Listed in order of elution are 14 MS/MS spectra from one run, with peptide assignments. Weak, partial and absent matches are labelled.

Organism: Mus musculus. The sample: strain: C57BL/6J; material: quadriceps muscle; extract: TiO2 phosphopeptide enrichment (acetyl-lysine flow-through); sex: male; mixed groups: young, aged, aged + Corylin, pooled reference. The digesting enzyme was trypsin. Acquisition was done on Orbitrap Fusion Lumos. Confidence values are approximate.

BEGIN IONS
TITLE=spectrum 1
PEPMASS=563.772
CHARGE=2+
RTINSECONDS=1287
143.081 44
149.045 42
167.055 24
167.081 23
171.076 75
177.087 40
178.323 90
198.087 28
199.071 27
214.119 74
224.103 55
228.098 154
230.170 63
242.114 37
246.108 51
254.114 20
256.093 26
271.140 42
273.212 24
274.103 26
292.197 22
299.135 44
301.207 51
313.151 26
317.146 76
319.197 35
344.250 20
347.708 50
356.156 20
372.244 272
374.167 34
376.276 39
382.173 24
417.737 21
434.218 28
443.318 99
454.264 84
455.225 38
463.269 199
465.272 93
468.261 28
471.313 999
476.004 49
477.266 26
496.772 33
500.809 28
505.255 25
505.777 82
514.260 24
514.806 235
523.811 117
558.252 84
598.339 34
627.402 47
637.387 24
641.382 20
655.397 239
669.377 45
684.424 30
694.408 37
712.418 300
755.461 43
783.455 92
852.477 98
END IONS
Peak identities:
ion	m/z
y2	177.087
b1	301.207
b2	372.244
b3	471.313
b5	655.397
b6	712.418
b7	783.455
y3-H3PO4	246.108
y4-H3PO4	317.146
y5-H3PO4	374.167
y7-H3PO4	558.252
b5-H2O	637.387
b6-H2O	694.408
b8-H3PO4	852.477
a1	273.212
a2	344.250
a3	443.318
a5	627.402
a6	684.424
a7	755.461
internal PSG-H2O	224.103
internal PSG	242.114
internal PSGA	313.151
intact tag	230.170
Best hit: [+229.1629]-AAVPSGAS[+79.9663]TG
Est. probability: 95%

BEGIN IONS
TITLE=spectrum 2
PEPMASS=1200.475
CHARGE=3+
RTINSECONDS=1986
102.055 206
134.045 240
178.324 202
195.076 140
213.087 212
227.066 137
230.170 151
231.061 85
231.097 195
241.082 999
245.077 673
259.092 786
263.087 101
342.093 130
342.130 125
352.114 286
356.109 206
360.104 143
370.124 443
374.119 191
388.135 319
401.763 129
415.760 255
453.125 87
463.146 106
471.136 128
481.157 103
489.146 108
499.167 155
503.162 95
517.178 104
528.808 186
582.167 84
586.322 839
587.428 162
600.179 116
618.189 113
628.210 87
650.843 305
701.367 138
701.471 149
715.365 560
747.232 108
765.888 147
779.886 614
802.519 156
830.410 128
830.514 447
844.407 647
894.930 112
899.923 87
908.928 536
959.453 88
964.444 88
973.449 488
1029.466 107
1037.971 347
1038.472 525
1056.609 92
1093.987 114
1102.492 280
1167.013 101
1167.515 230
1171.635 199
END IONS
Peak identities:
ion	m/z
y1	134.045
y2	263.087
b1	587.428
b2	701.471
b3	830.514
b3^2	415.760
b5	1056.609
b5^2	528.808
b6	1171.635
b6^2	586.322
b7^2	650.843
b8^2	715.365
b9^2	779.886
b10^2	844.407
b11^2	908.928
b12^2	973.449
b13^2	1037.971
b14^2	1102.492
b15^2	1167.013
y2-H2O	245.077
y3-H2O	374.119
y4-H2O	503.162
b11-H2O^2	899.923
b12-H2O^2	964.444
b13-NH3^2	1029.466
b14-NH3^2	1093.987
a3	802.519
internal DD	231.061
internal EE-CO	231.097
internal EE-H2O	241.082
internal EE	259.092
internal EDD-H2O	342.093
internal PED	342.130
internal EDD	360.104
internal EEE-H2O	370.124
internal EEE	388.135
internal EEDD	489.146
internal EEEE	517.178
Imm-E	102.055
intact tag	230.170
b13^2 iso1	1038.472
b15^2 iso1	1167.515
Best hit: [+229.1629]-K[+229.1629]NEPEDEEEEEEEEEEEDDEEEEED
Est. probability: 99%

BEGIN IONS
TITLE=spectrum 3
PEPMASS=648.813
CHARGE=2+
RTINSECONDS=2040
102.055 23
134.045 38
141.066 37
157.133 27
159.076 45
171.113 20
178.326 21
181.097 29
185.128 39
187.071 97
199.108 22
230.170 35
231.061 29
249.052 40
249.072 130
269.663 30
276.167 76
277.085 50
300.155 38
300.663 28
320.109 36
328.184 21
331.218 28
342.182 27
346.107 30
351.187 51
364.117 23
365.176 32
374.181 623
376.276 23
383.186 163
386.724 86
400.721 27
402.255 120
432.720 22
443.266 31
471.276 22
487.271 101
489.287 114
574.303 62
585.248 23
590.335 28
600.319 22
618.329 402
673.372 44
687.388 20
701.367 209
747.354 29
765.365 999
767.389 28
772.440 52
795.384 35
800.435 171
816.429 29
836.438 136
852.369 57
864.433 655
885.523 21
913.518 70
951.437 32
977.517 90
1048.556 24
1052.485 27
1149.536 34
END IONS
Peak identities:
ion	m/z
y1	134.045
y2	249.072
y3	320.109
b1	331.218
b2	402.255
b3	489.287
b4	618.329
b5	765.365
b6	864.433
b7	977.517
b8	1048.556
y2-H2O	231.061
b3-H2O	471.276
b4-H2O	600.319
b5-CH4SO	701.367
b5-H2O	747.354
b6-CH4SO	800.435
b7-CH4SO	913.518
a4	590.335
a6	836.438
internal AS-H2O	141.066
internal LA-CO	157.133
internal AS	159.076
internal LA	185.128
internal AD	187.071
internal EM[+15.9949]	277.085
internal LAD	300.155
internal SEM[+15.9949]-H2O	346.107
internal SEM[+15.9949]	364.117
Imm-E	102.055
intact tag	230.170
Best hit: [+229.1629]-TASEM[+15.9949]VLADD
Est. probability: 99%

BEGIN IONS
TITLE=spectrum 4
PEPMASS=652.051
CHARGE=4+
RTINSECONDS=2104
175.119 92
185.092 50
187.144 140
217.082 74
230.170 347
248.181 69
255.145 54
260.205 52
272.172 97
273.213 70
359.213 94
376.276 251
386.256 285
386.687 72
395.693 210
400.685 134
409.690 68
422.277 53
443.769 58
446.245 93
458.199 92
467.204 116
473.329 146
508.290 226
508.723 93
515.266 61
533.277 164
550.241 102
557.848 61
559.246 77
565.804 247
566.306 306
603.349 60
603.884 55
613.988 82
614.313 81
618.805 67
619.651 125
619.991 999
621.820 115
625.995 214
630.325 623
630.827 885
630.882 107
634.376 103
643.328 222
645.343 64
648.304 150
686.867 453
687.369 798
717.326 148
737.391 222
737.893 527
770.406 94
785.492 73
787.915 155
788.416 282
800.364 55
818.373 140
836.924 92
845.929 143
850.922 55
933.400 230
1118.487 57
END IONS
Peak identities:
ion	m/z
y1	175.119
y2	272.172
y5^2	386.256
y6^2	443.769
y7^2	508.290
y8^2	565.804
y9^2	630.325
y10^2	686.867
y11^2	737.391
y12^2	787.915
b1	359.213
b2	446.245
b3	533.277
b4	648.304
y2-NH3	255.145
b3-H2O	515.266
b5-H3PO4	717.326
b6-H3PO4	818.373
b7-H3PO4	933.400
intact tag	230.170
y8^2 iso1	566.306
y9^2 iso1	630.827
y12^2 iso1	788.416
Best hit: [+229.1629]-ESSDS[+79.9663]TN[+0.9840]TTIEDEDAK[+229.1629]APR
Est. probability: 90%

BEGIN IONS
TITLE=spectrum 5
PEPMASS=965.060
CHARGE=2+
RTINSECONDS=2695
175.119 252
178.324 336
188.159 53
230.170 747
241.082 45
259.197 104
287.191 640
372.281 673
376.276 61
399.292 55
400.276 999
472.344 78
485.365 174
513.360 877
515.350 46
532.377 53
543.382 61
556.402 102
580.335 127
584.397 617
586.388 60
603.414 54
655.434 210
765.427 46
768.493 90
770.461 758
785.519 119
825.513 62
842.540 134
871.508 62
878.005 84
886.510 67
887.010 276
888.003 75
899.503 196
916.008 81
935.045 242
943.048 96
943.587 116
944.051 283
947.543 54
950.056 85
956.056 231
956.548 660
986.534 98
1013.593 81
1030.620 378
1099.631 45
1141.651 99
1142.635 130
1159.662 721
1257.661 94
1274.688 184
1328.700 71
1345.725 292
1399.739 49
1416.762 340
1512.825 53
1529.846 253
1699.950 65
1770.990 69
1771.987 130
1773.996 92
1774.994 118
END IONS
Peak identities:
ion	m/z
y1	175.119
y2	532.377
y3	603.414
y5	785.519
y6	842.540
y7	943.587
y8	1030.620
y9	1159.662
y9^2	580.335
y10	1274.688
y11	1345.725
y12	1416.762
y13	1529.846
y13^2	765.427
b1	287.191
b2	400.276
b3	513.360
b4	584.397
b5	655.434
b6	770.461
b7	899.503
b8	986.534
b14^2	878.005
y2-NH3	515.350
y3-NH3	586.388
y5-NH3	768.493
y6-NH3	825.513
y8-NH3	1013.593
y9-H2O	1141.651
y9-NH3	1142.635
y10-NH3	1257.661
y11-NH3	1328.700
y12-NH3	1399.739
y13-NH3	1512.825
a1	259.197
a2	372.281
a3	485.365
a4	556.402
a7	871.508
precursor-H2O^2	956.056
precursor-NH3^2	956.548
intact tag	230.170
Best hit: [+229.1629]-GILAADESTGS[-18.0106]IAK[+229.1629]R
Est. probability: 90%

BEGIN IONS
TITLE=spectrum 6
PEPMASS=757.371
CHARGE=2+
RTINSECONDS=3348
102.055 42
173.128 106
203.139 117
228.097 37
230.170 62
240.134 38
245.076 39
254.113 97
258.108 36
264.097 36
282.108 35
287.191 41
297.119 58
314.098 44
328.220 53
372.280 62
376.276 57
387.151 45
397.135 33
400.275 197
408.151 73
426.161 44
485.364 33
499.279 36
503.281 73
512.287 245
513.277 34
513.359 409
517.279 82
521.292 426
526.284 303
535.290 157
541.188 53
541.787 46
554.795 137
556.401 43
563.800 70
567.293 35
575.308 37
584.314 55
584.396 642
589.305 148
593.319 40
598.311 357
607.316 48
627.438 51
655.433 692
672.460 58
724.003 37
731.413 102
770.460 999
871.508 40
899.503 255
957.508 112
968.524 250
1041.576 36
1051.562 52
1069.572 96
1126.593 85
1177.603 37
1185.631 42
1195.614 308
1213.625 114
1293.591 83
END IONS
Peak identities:
ion	m/z
y2	203.139
b1	287.191
b2	400.275
b3	513.359
b4	584.396
b5	655.433
b6	770.460
b7	899.503
b8-H3PO4	968.524
b9-H3PO4	1069.572
b10-H3PO4	1126.593
b11-H3PO4	1213.625
b11-H2O	1293.591
a2	372.280
a3	485.364
a4	556.401
a5	627.438
a7	871.508
internal DE	245.076
internal AAD	258.108
internal AADE	387.151
Imm-E	102.055
intact tag	230.170
Best hit: [+229.1629]-GILAADES[+79.9663]TGSIA
Est. probability: 85%
Other candidates: [+229.1629]-GILAADEST[+79.9663]GSIA [15%]
The doubt is over which residue is modified.

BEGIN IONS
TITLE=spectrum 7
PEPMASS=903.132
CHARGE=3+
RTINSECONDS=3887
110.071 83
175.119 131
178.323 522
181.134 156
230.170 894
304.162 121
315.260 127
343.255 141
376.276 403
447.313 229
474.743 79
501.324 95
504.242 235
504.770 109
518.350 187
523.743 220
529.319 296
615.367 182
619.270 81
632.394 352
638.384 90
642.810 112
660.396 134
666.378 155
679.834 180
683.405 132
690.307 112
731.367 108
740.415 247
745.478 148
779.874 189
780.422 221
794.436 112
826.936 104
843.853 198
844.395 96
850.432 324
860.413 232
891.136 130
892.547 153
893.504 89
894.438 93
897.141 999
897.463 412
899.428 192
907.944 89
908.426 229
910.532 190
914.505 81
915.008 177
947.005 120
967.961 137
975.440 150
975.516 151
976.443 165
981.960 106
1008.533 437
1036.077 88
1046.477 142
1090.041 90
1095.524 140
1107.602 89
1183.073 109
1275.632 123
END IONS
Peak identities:
ion	m/z
y1	376.276
y2	447.313
y3	518.350
y4	632.394
y5	745.478
y6	892.547
y10^2	679.834
y13^2	850.432
y14^2	907.944
y17^2	1090.041
y19^2	1183.073
b1	343.255
b3	529.319
b4	666.378
b5	780.422
b6	893.504
b7	1008.533
b7^2	504.770
b8	1107.602
b13^2	844.395
b14^2	908.426
b15^2	981.960
b17^2	1095.524
y4-NH3	615.367
y9-NH3^2	642.810
a1	315.260
a3	501.324
a4	638.384
precursor-NH3^3	897.463
Imm-H	110.071
intact tag	230.170
Best hit: [+229.1629]-LGEHNIDVLEGNEQFINAAK[+229.1629] with a calcium ion in place of two protons (+37.947 Da); the site is not settled
Est. probability: 90%

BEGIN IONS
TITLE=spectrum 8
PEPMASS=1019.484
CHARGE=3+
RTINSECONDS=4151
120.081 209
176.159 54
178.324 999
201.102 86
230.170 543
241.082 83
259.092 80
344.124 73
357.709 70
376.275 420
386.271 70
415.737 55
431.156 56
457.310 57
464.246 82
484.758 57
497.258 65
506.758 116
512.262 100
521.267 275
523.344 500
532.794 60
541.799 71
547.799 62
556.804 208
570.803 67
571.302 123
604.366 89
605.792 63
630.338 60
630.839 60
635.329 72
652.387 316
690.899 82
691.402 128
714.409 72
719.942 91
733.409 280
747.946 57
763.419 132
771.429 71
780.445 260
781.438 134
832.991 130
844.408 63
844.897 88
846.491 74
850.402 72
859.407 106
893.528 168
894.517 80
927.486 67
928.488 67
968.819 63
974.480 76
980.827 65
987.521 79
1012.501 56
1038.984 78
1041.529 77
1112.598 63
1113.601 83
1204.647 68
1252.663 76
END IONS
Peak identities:
ion	m/z
y1	376.275
y2	523.344
y3	652.387
y4	781.438
y5	928.488
y13^2	1038.984
b2	464.246
b5	733.409
y4-H2O	763.419
y6-NH3^2	484.758
y9-H2O^2	747.946
Imm-F	120.081
intact tag	230.170
Best hit: [+229.1629]-SM[+15.9949]VAVMDS[+79.9663]DT[+79.9663]TGK[+229.1629]LGFEEFK[+229.1629] at M+1
Est. probability: 45%
Other candidates: [+229.1629]-SM[+15.9949]VAVMDS[+79.9663]DTT[+79.9663]GK[+229.1629]LGFEEFK[+229.1629] at M+1 [30%]; [+229.1629]-SM[+15.9949]VAVMDSDT[+79.9663]T[+79.9663]GK[+229.1629]LGFEEFK[+229.1629] at M+1 [15%]
The doubt is over which residue is modified.

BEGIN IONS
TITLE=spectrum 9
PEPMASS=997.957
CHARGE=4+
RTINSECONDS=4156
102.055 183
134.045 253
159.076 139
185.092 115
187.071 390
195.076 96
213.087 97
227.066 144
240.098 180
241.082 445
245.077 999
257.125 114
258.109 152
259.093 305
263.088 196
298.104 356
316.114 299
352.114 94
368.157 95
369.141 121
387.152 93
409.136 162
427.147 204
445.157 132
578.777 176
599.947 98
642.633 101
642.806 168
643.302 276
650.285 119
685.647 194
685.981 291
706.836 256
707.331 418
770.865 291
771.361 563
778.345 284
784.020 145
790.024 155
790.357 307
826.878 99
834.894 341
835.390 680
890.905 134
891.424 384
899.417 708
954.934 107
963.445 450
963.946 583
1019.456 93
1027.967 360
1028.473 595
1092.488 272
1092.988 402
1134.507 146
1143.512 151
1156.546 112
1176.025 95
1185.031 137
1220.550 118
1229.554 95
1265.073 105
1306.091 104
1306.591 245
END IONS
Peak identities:
ion	m/z
y1	134.045
y2	263.088
b4	650.285
b5	778.345
b6	891.424
b8	1156.546
b8^2	578.777
b9^2	642.806
b10^2	706.836
b11^2	770.865
b12^2	834.894
b13^2	899.417
b14^2	963.445
b15^2	1027.967
b16^2	1092.488
y2-H2O	245.077
b13-NH3^2	890.905
b14-NH3^2	954.934
b15-NH3^2	1019.456
b17-NH3^2	1134.507
b18-NH3^2	1185.031
b19-NH3^2	1220.550
b21-H2O^2	1306.091
b21-NH3^2	1306.591
internal GE-CO	159.076
internal GE	187.071
internal EQ-H2O	240.098
internal EE-H2O	241.082
internal QQ	257.125
internal EQ	258.109
internal EE	259.093
internal GEE-H2O	298.104
internal GEE	316.114
internal Q[+0.9840]QE-H2O	369.141
internal Q[+0.9840]QE	387.152
internal GEEE	445.157
Imm-E	102.055
b10^2 iso1	707.331
b12^2 iso1	835.390
b14^2 iso1	963.946
b15^2 iso1	1028.473
b16^2 iso1	1092.988
Best hit: [+229.1629]-AAC[+45.9877]EQLHQQQQQQ[+0.9840]QEETTAATLLLQGEEEGEED
Est. probability: 35%
Other candidates: [+229.1629]-AAC[+45.9877]EQLHQQQQQ[+0.9840]QQEETTAATLLLQGEEEGEED [20%]; [+229.1629]-AAC[+45.9877]EQLHQQQQ[+0.9840]QQQEETTAATLLLQGEEEGEED [15%]; [+229.1629]-AAC[+45.9877]EQLHQQQ[+0.9840]QQQQEETTAATLLLQGEEEGEED [10%]; other [20%]
The doubt is over which residue is modified.

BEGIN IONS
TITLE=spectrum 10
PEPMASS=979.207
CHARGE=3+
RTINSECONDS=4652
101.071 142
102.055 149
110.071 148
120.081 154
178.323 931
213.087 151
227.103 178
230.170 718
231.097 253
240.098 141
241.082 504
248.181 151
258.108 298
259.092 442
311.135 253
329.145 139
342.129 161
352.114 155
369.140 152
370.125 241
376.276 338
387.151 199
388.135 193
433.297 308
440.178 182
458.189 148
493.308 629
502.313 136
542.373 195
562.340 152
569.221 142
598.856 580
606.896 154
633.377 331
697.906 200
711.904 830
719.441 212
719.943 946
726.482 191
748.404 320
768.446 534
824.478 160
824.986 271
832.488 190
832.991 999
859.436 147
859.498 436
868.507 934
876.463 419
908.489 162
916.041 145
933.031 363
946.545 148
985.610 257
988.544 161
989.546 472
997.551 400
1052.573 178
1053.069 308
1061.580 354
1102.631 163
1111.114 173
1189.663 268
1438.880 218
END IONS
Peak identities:
ion	m/z
y1	376.276
y2	433.297
y3	562.340
y4	633.377
y5	748.404
y6	876.463
y7	989.546
y8	1102.631
b5^2	502.313
y6-NH3	859.436
b5-H2O	985.610
b5-H2O^2	493.308
b7-H2O^2	598.856
b9-H2O^2	711.904
b10-H2O^2	768.446
b11-H2O^2	824.986
b12-H3PO4^2	868.507
b12-H2O^2	908.489
precursor-H3PO4^3	946.545
internal AEG-H2O	240.098
internal AEG	258.108
Imm-Q	101.071
Imm-E	102.055
intact tag	230.170
Best hit: [+229.1629]-ETK[+229.1629]VSPNPELLS[+79.9663]LLQN[+0.9840]AEGK[+229.1629]
Est. probability: 75%
Other candidates: other [25%]

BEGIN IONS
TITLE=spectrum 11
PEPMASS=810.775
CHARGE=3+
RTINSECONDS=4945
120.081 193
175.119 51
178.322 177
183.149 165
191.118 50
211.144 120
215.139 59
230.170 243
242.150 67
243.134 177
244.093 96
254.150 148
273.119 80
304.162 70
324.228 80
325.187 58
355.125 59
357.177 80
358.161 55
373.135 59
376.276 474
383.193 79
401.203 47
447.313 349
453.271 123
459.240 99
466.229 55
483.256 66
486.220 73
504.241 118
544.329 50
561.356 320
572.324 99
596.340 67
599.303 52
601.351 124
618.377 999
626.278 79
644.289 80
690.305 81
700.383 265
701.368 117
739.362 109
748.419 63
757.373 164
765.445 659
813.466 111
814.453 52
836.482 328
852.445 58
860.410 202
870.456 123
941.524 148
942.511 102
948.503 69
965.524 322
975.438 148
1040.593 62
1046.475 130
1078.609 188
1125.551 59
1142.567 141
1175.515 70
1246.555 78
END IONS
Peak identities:
ion	m/z
y1	376.276
y2	447.313
y3	561.356
y4	618.377
y5	765.445
y6	836.482
y7	965.524
y8	1078.609
b4	401.203
b6	644.289
b7	757.373
b8	870.456
b11	1142.567
y3-NH3	544.329
y4-NH3	601.351
y5-NH3	748.419
y7-NH3	948.503
b3-H2O	254.150
b4-H2O	383.193
b6-H2O	626.278
b7-H2O	739.362
b8-H2O	852.445
b11-NH3	1125.551
internal PL-CO	183.149
internal PL	211.144
internal TL	215.139
internal QI	242.150
internal LE	243.134
internal DQ	244.093
internal SAN	273.119
internal PLL	324.228
internal NPL	325.187
internal EDQ-H2O	355.125
internal DQI	357.177
internal LED	358.161
internal EDQ	373.135
internal PLLE	453.271
internal LEDQ	486.220
Imm-F	120.081
intact tag	230.170
Best hit: GTLEDQIISANPLLEAFGNAK[+229.1629]
Est. probability: 99%

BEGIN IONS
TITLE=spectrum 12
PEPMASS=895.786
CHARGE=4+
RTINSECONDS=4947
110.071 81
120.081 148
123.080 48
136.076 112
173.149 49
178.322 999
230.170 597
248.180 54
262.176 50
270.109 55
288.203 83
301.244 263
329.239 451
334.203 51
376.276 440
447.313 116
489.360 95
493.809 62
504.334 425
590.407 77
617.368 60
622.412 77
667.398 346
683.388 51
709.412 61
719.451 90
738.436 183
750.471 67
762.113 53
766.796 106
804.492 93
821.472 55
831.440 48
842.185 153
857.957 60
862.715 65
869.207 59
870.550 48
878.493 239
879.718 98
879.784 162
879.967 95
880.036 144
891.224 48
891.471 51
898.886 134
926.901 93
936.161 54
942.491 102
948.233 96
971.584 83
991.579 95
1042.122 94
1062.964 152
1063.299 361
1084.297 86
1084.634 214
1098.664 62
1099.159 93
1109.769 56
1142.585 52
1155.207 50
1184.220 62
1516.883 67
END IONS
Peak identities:
ion	m/z
y1	376.276
y2	447.313
y3	504.334
y4	667.398
y4^2	334.203
y5	738.436
y7	942.491
y26^3	1084.297
b1	329.239
b4	622.412
b5	750.471
b17^3	766.796
b18^3	804.492
b19^3	842.185
b21^3	898.886
b23^3	971.584
y6-CH4SO	821.472
y7-CH4SO	878.493
y8-CH4SO	991.579
a1	301.244
Imm-F	120.081
Imm-Y	136.076
intact tag	230.170
y26^3 iso1	1084.634
Best hit: [+229.1629]-VPPVQVSPLIK[+229.1629]FGRYSALIIGM[+15.9949]AYGAK[+229.1629] at M+1
Est. probability: 99%

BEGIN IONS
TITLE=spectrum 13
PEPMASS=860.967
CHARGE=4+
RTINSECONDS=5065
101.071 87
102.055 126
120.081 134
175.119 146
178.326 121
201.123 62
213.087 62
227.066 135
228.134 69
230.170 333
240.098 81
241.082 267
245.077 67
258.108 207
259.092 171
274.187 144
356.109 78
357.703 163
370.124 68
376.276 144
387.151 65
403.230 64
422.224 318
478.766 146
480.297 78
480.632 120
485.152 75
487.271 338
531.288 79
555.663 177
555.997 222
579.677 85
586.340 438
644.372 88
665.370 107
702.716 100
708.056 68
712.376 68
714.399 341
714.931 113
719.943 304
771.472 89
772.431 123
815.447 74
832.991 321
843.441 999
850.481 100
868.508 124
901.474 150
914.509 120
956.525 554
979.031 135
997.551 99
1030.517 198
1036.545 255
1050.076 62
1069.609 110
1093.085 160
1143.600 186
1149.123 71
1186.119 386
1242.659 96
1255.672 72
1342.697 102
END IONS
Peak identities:
ion	m/z
y1	175.119
y2	274.187
y3	403.230
y4	531.288
y5	644.372
y6	772.431
y7	901.474
y8	1030.517
y9	1143.600
y11	1342.697
y12^2	850.481
y13^2	914.509
y14^2	979.031
y15^2	1036.545
y16^2	1093.085
y18^2	1186.119
y19^2	1242.659
b2	487.271
b3	586.340
b4	714.399
b5	843.441
b6	956.525
b7	1069.609
b9	1255.672
b16^2	1149.123
a5	815.447
internal DE-H2O	227.066
internal QV	228.134
internal QE-H2O	240.098
internal EE-H2O	241.082
internal DE	245.077
internal QE	258.108
internal EE	259.092
internal EEQ	387.151
Imm-Q	101.071
Imm-E	102.055
intact tag	230.170
Best hit: [+229.1629]-Q[+0.9840]QVQELLGELDEQK[+229.1629]AQLEEQLQEVR at M+1
Est. probability: 60%
Other candidates: [+229.1629]-QQ[+0.9840]VQELLGELDEQK[+229.1629]AQLEEQLQEVR at M+1 [30%]

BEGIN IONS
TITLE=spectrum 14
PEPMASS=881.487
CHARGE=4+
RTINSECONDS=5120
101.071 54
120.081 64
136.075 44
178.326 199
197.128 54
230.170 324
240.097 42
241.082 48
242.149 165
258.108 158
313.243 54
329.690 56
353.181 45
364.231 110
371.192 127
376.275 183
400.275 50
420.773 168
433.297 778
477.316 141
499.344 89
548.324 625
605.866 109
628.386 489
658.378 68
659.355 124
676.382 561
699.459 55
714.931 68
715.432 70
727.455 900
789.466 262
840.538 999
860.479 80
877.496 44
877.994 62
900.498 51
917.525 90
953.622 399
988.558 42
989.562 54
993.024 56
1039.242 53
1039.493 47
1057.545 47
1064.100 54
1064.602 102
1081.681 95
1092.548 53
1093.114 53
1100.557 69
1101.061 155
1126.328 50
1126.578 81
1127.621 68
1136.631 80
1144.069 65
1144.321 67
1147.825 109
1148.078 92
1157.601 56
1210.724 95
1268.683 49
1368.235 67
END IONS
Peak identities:
ion	m/z
y1	376.275
y2	433.297
y3	548.324
y4	676.382
y5	789.466
y6	917.525
y7	988.558
y12^2	877.496
y16^2	1100.557
b2	400.275
b3	499.344
b4	628.386
b5	727.455
b6	840.538
b7	953.622
b8	1081.681
b9	1210.724
b15^2	1064.100
y4-H2O	658.378
y4-NH3	659.355
y4-H2O^2	329.690
y6-NH3	900.498
b17-NH3^2	1127.621
a5	699.459
internal IQ	242.149
internal QQ[+0.9840]	258.108
internal IQQ[+0.9840]	371.192
Imm-Q	101.071
Imm-Y	136.075
intact tag	230.170
y12^2 iso1	877.994
b15^2 iso1	1064.602
y16^2 iso1	1101.061
Best hit: [+229.1629]-GLVEVIIQQ[+0.9840]LSEDDK[+229.1629]GSYTAQLQDGK[+229.1629]
Est. probability: 90%